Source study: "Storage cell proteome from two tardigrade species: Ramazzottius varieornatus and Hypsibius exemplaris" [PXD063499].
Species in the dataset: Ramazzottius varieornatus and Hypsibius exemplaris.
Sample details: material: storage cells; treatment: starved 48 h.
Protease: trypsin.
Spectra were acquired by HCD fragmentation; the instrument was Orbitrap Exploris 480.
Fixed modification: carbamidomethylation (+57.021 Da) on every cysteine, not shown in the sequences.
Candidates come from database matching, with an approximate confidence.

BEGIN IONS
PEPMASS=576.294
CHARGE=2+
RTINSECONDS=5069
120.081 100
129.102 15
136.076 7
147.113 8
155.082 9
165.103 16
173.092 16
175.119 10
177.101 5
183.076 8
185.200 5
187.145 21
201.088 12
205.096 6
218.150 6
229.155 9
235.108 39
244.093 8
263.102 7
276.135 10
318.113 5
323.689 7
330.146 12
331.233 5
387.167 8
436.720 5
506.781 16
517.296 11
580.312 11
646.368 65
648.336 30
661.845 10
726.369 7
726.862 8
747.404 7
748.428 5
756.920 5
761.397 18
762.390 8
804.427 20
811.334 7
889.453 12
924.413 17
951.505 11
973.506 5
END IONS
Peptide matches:
- EAFGVMADLAK (prob. 99%)
Mods: none
Formula: C51H82N12O16S
Intensity explained: 47%
Bonds covered: 8 of 10
Source protein: Dipeptidyl peptidase 2 (RvY_12121-1, A0A1D1VKF5)
Residues: 227-237
Organism: Ramazzottius varieornatus
Observed mass: 1150.573 Da
Order not fixed by the main ion series: E1-A2, A7-D8
Fragment annotation: {"y1": 147.113, "y2": 218.150, "y3": 331.233, "y5": 517.296, "y6": 648.336, "y7": 747.404, "y8": 804.427, "y9": 951.505, "b2": 201.088, "y1-H2O": 129.102, "b2-H2O": 183.076, "b3-H2O": 330.146, "b4-H2O": 387.167, "a2": 173.092, "internal-FG-CO": 177.101, "internal-FG": 205.096, "internal-AFG": 276.135, "internal-MAD": 318.113, "imm(F)": 120.081}